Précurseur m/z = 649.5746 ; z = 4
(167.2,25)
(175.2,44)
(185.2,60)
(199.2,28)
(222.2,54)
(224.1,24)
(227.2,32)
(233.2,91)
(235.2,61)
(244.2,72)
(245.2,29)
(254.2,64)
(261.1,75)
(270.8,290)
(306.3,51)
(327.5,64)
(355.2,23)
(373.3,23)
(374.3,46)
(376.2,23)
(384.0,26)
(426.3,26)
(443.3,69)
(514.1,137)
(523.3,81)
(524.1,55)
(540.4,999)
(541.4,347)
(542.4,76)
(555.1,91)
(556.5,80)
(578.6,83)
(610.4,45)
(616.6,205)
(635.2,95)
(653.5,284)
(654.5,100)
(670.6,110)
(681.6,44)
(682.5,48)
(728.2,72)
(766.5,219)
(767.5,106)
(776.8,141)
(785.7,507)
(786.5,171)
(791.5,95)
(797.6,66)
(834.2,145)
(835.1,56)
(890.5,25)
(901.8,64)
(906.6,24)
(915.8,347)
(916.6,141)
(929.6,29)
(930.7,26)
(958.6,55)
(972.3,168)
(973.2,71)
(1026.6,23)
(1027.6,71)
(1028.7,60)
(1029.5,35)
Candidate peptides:
#1 KEDRFDVHQ[Deamidated]LANDPYLLPHMR	75%
#2 KEDRFDVHQLAN[Deamidated]DPYLLPHMR	20%
Organism: Homo sapiens
Neutral mass: 2594.269 Da
Matched peaks, assuming the first: {"y1": 175.2, "y2": 306.3, "y3": 443.3, "y4": 540.4, "y4 2+": 270.8, "y5": 653.5, "y6": 766.5, "y7": 929.6, "y8": 1026.6, "y8 2+": 514.1, "b3": 373.3, "b6": 791.5, "b7": 890.5, "b8": 1027.6, "b13 2+": 785.7, "b14 2+": 834.2, "b15 2+": 915.8, "b16 2+": 972.3, "y3-NH3": 426.3, "y4-NH3": 523.3, "b3-H2O": 355.2, "y4 13C": 541.4, "y5 13C": 654.5, "y6 13C": 767.5}

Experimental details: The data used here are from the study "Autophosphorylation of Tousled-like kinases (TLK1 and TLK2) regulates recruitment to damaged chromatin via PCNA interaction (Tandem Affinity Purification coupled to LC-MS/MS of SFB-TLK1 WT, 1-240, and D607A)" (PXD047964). Origin (species): Homo sapiens. Conditions of this sample: strain: HEK293T; material: cells; treatment: tandem affinity purification with SFB-TLK1 bait; extract: streptavidin and S-protein affinity purified complexes. The peptides come from proteins digested with trypsin. Which instrument? Orbitrap Fusion Lumos. MS2 resolution: low (0.5 m/z tolerance).